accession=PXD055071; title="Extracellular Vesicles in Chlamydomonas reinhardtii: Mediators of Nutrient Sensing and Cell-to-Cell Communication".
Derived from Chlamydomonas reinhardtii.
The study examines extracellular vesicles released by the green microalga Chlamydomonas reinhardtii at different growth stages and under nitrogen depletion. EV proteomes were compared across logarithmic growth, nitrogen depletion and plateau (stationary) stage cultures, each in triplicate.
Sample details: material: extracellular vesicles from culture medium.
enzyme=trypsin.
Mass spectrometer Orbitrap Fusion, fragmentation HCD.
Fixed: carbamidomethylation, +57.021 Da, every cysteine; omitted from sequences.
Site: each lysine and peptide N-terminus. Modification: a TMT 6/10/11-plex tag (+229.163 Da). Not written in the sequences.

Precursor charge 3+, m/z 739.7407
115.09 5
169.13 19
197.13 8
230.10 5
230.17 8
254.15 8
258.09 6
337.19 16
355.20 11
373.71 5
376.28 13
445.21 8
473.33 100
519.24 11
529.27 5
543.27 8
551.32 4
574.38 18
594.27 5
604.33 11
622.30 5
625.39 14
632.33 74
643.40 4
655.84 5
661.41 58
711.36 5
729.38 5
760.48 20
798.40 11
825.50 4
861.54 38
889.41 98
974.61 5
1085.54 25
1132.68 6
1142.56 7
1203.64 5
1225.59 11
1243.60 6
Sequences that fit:
#1 ECIPCPVGTITVSTPK	0.99
Chemical formula: C91[13C]8H167N21[15N]2O29S2; Precursor error: +2.3 ppm; Explained intensity: 79%; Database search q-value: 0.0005; Protein match: Tyrosine-protein kinase ephrin type A/B receptor-like domain-containing protein (CHLRE_06g309900v5, A0A2K3DRK8); Position in protein: 109-124; Organism: Chlamydomonas reinhardtii; Precursor neutral mass: 2216.200 Da; Residues the ladder does not order: E1-C2, P6-V7, I10-T11
Peak labels: 376.28 is y1, 473.33 is y2, 574.38 is y3, 661.41 is y4, 760.48 is y5, 974.61 is y7, 1132.68 is y9, 519.24 is b2, 632.33 is b3, 729.38 is b4, 889.41 is b5, 1085.54 is b7, 1142.56 is b8, 1243.60 is b9, 643.40 is y4-H2O, 1225.59 is b9-H2O, 604.33 is a3, 169.13 is internal PV-CO, 197.13 is internal PV, 230.10 is internal PC-CO, 254.15 is internal PVG, 258.09 is internal PC, 355.20 is internal PVGT, 230.17 is intact tag